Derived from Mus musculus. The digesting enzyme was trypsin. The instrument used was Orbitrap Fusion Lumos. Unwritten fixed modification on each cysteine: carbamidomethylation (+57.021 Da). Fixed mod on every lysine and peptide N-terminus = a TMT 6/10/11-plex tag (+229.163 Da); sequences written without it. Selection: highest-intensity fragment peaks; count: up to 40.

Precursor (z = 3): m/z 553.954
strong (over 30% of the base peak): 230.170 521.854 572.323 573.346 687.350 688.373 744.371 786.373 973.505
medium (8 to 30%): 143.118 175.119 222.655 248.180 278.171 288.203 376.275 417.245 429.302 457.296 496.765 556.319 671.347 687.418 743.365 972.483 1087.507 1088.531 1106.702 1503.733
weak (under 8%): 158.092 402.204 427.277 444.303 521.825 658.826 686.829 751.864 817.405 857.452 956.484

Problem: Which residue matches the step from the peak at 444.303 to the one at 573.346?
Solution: The separation is 129.043, consistent with glutamate (E) at residue mass 129.043.

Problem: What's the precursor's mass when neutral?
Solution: 1658.840 Da; that is (m/z − 1.00728) times 3.

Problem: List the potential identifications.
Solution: NLDDGIDDERLR, 0.99

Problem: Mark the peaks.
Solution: 158.092 = y1-NH3+, 175.119 = y1+, 222.655 = y3++, 230.170 = tag ion, 278.171 = y4-H2O++, 288.203 = y2+, 402.204 = y6++, 427.277 = y3-NH3+, 429.302 = a2+, 444.303 = y3+, 457.296 = b2+, 556.319 = y4-NH3+, 572.323 = b3+, 573.346 = y4+, 658.826 = y11++, 671.347 = y5-NH3+, 686.829 = b10++, 687.350 = b4+, 688.373 = y5+, 743.365 = b11++, 744.371 = b5+, 786.373 = y6-NH3+, 857.452 = b6+, 956.484 = y8-NH3+, 972.483 = b7+, 973.505 = y8+, 1087.507 = b8+, 1088.531 = y9+

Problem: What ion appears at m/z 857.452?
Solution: The ion at m/z 857.452 is b6+, corresponding to the first 6 residues (NLDDGI), charge 1+.

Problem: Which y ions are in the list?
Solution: y1, y2, y3, y4, y5, y6, y8, y9 and y11.

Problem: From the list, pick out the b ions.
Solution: b2, b3, b4, b5, b6, b7, b8, b10 and b11.